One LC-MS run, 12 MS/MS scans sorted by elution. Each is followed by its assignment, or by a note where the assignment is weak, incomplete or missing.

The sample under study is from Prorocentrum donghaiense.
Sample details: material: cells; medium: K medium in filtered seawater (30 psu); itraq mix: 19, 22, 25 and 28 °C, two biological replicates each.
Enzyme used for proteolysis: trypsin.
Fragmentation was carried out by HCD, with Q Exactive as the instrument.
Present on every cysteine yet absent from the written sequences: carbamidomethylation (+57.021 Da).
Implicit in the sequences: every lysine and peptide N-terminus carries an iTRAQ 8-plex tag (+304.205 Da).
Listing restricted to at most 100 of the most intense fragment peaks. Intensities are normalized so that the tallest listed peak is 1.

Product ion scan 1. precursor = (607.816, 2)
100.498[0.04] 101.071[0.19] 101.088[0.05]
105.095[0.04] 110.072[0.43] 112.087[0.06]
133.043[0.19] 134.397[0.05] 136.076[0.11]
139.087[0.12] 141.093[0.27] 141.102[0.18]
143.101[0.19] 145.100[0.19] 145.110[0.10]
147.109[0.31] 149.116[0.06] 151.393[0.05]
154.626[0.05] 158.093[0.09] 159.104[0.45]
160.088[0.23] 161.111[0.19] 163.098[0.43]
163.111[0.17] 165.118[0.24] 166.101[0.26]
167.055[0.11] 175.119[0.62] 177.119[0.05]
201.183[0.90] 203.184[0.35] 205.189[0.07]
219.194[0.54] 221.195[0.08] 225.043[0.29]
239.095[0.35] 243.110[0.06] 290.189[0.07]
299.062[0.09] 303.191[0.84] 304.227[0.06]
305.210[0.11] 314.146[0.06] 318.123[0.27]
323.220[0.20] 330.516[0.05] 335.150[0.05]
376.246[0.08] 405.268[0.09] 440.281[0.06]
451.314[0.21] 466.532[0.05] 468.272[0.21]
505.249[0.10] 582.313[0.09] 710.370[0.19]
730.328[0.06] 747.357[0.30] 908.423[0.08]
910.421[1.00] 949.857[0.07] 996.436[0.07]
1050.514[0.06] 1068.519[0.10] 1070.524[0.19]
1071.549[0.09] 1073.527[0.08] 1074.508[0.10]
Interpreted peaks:
101.071	imm. Q
112.087	imm. R-17
133.043	imm. C(cam)
136.076	imm. Y
158.093	y1-17
175.119	y1
305.210	intact tag
318.123	y2-17
335.150	y2
440.281	a1
468.272	b1
505.249	y4
582.313	b2
710.370	b3
730.328	y6-17
747.357	y6
First choice: YNQAVCR
Match probability: 0.45
Next best: another sequence or form [0.55]

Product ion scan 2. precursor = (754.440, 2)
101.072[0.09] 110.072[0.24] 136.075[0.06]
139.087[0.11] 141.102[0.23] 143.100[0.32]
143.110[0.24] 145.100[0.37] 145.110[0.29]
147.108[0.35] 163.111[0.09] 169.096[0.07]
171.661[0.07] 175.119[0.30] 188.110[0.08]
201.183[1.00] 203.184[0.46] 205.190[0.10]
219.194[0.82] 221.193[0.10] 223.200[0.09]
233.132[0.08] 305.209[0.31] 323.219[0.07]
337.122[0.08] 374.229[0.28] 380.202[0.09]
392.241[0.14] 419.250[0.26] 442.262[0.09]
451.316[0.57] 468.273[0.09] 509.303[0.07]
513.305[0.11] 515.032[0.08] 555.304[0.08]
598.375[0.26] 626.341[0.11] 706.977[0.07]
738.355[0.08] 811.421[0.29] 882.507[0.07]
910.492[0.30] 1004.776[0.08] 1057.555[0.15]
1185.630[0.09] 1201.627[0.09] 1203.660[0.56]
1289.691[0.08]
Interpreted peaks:
101.072	imm. Q
136.075	imm. Y
305.209	intact tag
392.241	b1
451.316	y1
555.304	b2
626.341	b3
811.421	b5
910.492	b6
1057.555	b7
First choice: SYAQGVFK
Match probability: 0.85
Next best: another sequence or form [0.15]

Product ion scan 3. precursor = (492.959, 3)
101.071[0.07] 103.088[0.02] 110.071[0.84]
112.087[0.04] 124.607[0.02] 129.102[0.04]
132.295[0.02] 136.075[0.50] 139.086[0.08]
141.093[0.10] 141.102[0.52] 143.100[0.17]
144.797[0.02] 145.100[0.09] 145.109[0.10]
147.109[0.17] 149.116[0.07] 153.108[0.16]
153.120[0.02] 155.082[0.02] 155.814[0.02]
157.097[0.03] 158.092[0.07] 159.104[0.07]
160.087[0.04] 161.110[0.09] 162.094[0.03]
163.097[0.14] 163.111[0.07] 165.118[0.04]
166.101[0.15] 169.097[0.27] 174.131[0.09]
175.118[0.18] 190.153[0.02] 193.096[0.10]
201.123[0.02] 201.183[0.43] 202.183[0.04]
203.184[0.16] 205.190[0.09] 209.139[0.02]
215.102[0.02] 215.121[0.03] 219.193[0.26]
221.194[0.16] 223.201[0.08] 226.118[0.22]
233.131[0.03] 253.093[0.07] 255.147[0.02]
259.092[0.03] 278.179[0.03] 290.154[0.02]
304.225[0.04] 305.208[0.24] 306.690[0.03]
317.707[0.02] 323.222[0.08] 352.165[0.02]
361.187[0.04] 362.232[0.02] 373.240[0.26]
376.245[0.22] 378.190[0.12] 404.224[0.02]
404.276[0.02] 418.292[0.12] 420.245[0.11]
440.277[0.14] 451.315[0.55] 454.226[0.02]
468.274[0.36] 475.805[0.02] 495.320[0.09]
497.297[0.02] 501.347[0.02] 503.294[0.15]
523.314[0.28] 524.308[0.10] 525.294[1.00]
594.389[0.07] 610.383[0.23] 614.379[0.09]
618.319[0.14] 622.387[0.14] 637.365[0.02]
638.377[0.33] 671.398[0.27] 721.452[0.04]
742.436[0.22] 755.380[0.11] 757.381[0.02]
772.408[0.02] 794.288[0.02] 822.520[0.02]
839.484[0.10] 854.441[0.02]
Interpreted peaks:
136.075	imm. Y
226.118	internal-PAG
305.208	intact tag
420.245	y5^2
440.277	a1
451.315	y1
468.274	b1
497.297	a2
525.294	b2
610.383	a3
614.379	y2
638.377	b3
671.398	y3
742.436	y4
839.484	y5
First choice: YGIPAGYK
Match probability: 0.95

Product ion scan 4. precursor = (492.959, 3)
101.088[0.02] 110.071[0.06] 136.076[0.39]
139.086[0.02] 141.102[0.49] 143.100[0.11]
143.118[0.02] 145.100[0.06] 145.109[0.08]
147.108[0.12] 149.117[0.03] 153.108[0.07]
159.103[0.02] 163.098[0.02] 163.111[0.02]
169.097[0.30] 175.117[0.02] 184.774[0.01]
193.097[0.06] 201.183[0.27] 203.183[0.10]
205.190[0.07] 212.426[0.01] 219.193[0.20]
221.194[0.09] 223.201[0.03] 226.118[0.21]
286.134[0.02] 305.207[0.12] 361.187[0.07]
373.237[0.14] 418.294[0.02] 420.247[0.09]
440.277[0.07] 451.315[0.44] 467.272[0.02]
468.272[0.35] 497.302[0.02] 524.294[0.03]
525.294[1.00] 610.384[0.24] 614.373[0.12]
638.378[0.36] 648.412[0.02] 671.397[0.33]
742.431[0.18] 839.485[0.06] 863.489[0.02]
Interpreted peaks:
136.076	imm. Y
141.102	internal-PA-28
169.097	internal-PA
226.118	internal-PAG
305.207	intact tag
420.247	y5^2
440.277	a1
451.315	y1
468.272	b1
497.302	a2
525.294	b2
610.384	a3
614.373	y2
638.378	b3
671.397	y3
742.431	y4
839.485	y5
863.489	b6
First choice: YGIPAGYK
Match probability: 0.98

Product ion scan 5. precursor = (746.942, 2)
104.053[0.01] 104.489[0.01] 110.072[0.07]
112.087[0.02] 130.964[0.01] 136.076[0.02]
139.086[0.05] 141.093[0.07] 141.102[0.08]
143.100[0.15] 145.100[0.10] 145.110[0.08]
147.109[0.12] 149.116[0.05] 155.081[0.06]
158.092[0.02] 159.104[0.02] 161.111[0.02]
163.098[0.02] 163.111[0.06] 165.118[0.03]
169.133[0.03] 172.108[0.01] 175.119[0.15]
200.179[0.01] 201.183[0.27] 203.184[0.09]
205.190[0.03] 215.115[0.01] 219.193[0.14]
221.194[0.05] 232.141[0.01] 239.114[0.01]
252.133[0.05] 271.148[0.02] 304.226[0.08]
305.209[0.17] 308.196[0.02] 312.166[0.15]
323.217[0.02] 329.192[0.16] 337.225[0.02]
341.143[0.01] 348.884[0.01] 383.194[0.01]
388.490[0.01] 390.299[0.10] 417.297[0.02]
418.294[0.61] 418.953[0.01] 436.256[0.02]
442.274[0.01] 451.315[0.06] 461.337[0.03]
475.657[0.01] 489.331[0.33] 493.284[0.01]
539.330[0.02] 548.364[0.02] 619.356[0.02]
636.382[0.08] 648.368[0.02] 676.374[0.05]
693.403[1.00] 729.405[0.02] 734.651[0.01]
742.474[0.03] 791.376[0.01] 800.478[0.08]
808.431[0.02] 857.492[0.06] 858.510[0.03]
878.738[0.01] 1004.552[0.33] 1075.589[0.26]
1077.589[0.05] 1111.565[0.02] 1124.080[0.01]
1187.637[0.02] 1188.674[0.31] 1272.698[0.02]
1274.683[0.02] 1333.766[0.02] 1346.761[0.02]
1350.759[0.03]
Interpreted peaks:
112.087	imm. R-17
155.081	internal-GP
158.092	y1-17
175.119	y1
215.115	y2-17
232.141	y2
252.133	internal-GPP
308.196	internal-PPI
312.166	y3-17
329.192	y3
383.194	internal-APVD
390.299	a1
418.294	b1
442.274	y4
461.337	a2
489.331	b2
539.330	y5
619.356	y6-17
636.382	y6
676.374	y7-17
693.403	y7
800.478	b5
808.431	y8
1004.552	y10
1075.589	y11
First choice: LAPVDGPPIPGR
Match probability: 0.99

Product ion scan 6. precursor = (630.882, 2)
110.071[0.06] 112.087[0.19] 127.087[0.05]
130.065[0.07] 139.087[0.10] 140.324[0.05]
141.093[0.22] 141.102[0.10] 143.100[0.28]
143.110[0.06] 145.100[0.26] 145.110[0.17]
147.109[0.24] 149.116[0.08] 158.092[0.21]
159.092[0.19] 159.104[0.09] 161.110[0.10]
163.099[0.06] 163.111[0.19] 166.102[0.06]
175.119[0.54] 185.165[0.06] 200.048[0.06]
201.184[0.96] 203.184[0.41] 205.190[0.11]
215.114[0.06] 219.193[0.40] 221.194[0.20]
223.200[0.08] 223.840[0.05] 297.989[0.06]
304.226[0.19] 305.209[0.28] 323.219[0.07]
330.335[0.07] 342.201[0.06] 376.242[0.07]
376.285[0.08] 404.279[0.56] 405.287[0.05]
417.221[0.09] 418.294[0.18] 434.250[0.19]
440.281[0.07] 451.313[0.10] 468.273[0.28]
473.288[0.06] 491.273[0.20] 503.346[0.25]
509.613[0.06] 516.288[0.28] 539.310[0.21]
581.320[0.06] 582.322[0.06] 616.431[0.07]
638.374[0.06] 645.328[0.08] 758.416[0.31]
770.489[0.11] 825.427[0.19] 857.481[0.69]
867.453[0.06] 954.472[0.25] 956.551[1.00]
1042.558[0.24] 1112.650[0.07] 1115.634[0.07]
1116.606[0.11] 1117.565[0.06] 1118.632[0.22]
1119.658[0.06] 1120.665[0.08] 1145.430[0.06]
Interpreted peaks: no assignments
First choice: none found

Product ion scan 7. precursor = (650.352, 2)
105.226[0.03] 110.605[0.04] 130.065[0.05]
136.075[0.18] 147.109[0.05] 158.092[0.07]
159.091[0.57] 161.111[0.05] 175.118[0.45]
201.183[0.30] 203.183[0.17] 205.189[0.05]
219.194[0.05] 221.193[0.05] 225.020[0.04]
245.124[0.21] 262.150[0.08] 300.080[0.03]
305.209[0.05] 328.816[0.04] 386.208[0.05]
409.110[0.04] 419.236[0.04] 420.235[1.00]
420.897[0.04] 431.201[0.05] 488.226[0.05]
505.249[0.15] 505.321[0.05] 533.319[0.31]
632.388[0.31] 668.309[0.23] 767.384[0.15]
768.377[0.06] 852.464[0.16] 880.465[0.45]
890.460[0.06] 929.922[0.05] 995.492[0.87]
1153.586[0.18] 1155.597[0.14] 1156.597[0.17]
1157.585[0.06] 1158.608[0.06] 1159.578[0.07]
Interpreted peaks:
136.075	imm. Y
158.092	y1-17
159.091	imm. W
175.118	y1
245.124	y2-17
262.150	y2
305.209	intact tag
420.235	b1
431.201	y3-17
488.226	y4-17
505.249	y4
505.321	a2
533.319	b2
632.388	b3
668.309	y5
767.384	y6
852.464	b5
880.465	y7
First choice: DIVYGWSR
Match probability: 0.98

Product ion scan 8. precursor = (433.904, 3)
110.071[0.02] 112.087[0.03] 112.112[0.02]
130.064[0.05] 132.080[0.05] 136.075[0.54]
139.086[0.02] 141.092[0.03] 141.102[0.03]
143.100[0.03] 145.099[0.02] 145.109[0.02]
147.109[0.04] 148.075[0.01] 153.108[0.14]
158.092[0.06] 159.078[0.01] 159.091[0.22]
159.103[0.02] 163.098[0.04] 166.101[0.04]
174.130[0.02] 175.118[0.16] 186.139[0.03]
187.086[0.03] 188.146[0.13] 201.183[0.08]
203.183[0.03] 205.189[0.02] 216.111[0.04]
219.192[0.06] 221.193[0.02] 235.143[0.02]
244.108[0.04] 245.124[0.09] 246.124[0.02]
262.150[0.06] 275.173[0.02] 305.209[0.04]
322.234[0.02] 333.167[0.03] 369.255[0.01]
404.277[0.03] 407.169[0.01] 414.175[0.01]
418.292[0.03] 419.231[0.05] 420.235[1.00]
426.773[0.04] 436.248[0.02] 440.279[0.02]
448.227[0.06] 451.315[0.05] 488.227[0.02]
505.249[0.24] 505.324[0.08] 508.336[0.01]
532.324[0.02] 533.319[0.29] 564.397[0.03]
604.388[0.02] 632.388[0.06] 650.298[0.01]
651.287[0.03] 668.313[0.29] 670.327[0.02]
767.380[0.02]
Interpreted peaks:
112.087	imm. R-17
136.075	imm. Y
158.092	y1-17
159.091	imm. W
175.118	y1
216.111	internal-GW-28
244.108	internal-GW
245.124	y2-17
262.150	y2
305.209	intact tag
407.169	internal-YGW
420.235	b1
448.227	y3
488.227	y4-17
505.249	y4
505.324	a2
533.319	b2
604.388	a3
632.388	b3
650.298	y5-18
651.287	y5-17
668.313	y5
767.380	y6
First choice: DIVYGWSR
Match probability: 0.98

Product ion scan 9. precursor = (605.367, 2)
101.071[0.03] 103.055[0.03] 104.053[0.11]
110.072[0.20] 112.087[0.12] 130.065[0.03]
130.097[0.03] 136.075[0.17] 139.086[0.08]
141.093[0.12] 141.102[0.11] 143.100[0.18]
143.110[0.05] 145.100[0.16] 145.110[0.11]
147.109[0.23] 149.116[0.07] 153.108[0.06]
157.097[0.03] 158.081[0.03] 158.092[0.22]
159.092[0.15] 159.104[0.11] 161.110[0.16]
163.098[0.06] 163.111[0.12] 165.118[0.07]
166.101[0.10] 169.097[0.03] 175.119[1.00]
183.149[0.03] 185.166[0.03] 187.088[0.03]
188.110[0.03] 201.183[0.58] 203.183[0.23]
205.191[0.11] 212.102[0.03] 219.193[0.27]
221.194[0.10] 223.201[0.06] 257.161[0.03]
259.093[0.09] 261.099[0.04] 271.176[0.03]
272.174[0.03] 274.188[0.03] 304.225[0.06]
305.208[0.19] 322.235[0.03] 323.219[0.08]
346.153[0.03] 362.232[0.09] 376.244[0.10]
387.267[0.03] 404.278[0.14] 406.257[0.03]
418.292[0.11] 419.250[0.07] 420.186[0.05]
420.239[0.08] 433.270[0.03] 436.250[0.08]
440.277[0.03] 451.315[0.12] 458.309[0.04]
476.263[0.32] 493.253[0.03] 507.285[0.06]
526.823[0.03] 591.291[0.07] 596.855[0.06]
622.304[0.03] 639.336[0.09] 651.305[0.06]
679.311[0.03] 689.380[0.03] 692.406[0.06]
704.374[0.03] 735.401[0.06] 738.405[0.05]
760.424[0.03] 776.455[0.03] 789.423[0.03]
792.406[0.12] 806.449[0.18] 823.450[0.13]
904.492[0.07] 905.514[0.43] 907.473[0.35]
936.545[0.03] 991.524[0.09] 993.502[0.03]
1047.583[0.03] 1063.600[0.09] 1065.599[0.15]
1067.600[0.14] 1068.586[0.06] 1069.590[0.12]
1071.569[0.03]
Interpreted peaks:
112.087	imm. R-17
158.092	y1-17
175.119	y1
257.161	y2-17
274.188	y2
387.267	y3
404.278	b1
458.309	y4
596.855	precursor-17^2
692.406	y6
735.401	b4-17
789.423	y7-17
806.449	y7
823.450	b5
936.545	b6
First choice: VNSFALVR
Match probability: 0.85
Next best: another sequence or form [0.15]

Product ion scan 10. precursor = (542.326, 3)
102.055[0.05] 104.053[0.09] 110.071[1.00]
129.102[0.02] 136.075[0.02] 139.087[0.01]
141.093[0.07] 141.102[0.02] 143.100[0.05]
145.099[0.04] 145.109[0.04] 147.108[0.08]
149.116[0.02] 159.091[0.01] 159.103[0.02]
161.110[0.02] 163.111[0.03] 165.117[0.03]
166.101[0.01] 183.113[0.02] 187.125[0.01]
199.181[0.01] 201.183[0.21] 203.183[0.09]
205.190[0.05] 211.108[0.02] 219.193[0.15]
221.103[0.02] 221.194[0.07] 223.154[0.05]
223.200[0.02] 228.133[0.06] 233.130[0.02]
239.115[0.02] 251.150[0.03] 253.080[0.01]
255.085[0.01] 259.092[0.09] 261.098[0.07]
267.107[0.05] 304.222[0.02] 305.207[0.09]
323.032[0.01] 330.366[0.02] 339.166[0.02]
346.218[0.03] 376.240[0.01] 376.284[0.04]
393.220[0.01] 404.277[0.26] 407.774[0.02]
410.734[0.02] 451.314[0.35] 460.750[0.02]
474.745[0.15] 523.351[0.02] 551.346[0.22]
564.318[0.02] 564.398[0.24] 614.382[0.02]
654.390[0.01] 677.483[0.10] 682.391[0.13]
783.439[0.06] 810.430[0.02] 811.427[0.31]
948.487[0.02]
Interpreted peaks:
102.055	imm. E
104.053	imm. M
110.071	imm. H
223.154	internal-HL-28
251.150	internal-HL
267.107	internal-EH
376.284	a1
404.277	b1
407.774	y4^2
451.314	y1
474.745	b5^2
523.351	a2
551.346	b2
564.398	y2
654.390	a3
677.483	y3
682.391	b3
811.427	b4
948.487	b5
First choice: VFMEHLIK
Match probability: 0.95

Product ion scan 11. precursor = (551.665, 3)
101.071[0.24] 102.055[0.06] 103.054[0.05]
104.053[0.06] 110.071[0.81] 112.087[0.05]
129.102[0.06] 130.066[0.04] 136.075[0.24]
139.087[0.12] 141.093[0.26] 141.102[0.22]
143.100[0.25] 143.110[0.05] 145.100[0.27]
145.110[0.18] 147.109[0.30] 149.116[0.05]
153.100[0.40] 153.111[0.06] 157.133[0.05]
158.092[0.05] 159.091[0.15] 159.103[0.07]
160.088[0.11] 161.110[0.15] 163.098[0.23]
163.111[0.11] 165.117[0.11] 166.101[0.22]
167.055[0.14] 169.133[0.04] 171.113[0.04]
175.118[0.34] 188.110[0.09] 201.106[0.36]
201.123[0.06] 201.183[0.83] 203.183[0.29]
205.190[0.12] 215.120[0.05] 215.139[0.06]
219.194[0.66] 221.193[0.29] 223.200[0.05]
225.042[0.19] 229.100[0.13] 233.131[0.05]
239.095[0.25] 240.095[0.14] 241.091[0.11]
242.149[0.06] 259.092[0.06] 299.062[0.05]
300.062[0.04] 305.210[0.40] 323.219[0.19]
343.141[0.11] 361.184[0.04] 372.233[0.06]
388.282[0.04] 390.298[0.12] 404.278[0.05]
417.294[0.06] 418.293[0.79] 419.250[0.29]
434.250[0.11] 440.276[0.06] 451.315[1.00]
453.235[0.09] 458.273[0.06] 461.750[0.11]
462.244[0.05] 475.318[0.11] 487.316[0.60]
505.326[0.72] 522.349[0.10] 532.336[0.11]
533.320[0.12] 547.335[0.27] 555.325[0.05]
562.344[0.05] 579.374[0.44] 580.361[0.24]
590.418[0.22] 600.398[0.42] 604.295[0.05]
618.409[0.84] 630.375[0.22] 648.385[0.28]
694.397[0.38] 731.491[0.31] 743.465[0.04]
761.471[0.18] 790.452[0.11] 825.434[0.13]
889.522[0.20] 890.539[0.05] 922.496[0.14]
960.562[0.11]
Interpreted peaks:
102.055	imm. E
104.053	imm. M
305.210	intact tag
343.141	internal-PMN
390.298	a1
418.293	b1
451.315	y1
453.235	y5-17^2
461.750	y5^2
487.316	b2-18
505.326	b2
562.344	y2-18
580.361	y2
590.418	a3
600.398	b3-18
618.409	b3
694.397	y3
731.491	b4
825.434	y4
922.496	y5
First choice: LSLIPMNEK
Match probability: 0.99

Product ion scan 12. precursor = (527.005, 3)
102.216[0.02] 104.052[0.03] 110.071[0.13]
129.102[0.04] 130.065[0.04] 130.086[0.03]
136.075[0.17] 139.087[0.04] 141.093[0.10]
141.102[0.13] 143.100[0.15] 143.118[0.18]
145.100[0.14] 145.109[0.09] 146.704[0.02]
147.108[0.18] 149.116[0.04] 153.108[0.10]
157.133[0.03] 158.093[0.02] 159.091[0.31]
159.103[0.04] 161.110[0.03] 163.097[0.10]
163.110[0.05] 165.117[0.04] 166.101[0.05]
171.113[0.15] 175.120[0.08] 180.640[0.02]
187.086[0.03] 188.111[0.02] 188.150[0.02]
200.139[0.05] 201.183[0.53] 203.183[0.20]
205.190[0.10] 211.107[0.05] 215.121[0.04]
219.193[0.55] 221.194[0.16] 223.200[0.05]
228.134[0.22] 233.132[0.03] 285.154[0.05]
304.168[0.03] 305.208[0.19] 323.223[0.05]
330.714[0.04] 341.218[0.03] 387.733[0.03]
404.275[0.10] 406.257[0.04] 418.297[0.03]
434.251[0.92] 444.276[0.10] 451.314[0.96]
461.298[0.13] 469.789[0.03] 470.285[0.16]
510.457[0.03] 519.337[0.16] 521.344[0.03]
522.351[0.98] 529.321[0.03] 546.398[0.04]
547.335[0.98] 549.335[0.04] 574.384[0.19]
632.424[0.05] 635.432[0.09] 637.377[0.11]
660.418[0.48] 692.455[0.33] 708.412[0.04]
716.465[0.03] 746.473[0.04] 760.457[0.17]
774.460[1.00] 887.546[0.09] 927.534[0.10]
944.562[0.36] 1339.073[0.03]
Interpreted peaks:
305.208	intact tag
418.297	b1
451.314	y1
522.351	y2
574.384	b3
635.432	y3
692.455	y4
774.460	b5
887.546	b6
944.562	b7
First choice: LVGEALGIAK
Match probability: 0.95